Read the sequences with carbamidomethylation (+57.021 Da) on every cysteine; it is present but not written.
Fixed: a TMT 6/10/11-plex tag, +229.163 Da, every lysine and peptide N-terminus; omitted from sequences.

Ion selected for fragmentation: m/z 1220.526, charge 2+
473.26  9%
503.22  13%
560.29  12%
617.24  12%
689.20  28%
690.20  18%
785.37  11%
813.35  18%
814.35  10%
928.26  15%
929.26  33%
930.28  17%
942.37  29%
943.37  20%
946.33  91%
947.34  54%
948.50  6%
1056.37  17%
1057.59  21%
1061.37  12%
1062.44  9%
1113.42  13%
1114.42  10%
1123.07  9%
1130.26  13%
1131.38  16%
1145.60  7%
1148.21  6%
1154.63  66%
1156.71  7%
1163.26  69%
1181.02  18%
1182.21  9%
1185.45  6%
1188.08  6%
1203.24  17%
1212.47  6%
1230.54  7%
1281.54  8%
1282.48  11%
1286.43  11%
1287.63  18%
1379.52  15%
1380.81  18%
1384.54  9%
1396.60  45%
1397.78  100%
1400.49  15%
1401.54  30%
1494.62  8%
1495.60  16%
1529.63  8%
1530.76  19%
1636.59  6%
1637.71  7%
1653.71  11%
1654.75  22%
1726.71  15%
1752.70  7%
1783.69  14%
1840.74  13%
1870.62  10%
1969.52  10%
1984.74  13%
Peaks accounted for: 503.22 -> y4+, 689.20 -> y6+ +GE, 946.33 -> y8+ +QE, 1061.37 -> y9+ +D, 1384.54 -> y12+ +GVS(+79.97), 1726.71 -> y15+ +VEN, 473.26 -> b2+ +EN, 560.29 -> b3+ +S, 617.24 -> b4+ +G, 813.35 -> b6+ +PV, 942.37 -> b7+ +E, 1056.37 -> b8+ +N, 1113.42 -> b9+ +G, 1212.47 -> b10+ +V, 1379.52 -> b11+ +S(+79.97), 1494.62 -> b12+ +D, 928.26 -> y8-H2O+, 929.26 -> y8-NH3+, 1130.26 -> y10-H3PO4+, 1286.43 -> y12-H3PO4+, 1400.49 -> y13-H3PO4+, 1529.63 -> y14-H3PO4+, 1281.54 -> b11-H3PO4+, 1396.60 -> b12-H3PO4+, 1653.71 -> b14-H3PO4+, 785.37 -> a6+, 930.28 -> y8-NH3+ 13C, 943.37 -> b7+ 13C, 947.34 -> y8+ 13C, 1062.44 -> y9+ 13C, 1114.42 -> b9+ 13C
Candidate peptides:
* ENSGPVENGVS(+79.97)DQEGEEQAR (confident, 99%)
Calculated mass: 2439.0390 Da
Share of listed intensity explained: 49%
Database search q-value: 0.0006
Protein: Gem-associated protein 5 (GEMIN5, Q8TEQ6)
Position in protein: 768-787
Protein's organism: Homo sapiens
Precursor neutral mass: 2439.037 Da
Order taken from the database: E1-N2, Q13-E14, G15-E16, E17-R20

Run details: Source organism: Homo sapiens. Proteins were proteolysed with trypsin. MS instrument: Orbitrap Fusion Lumos | fragmentation: CID. Fragment m/z values are accurate only to about 0.5.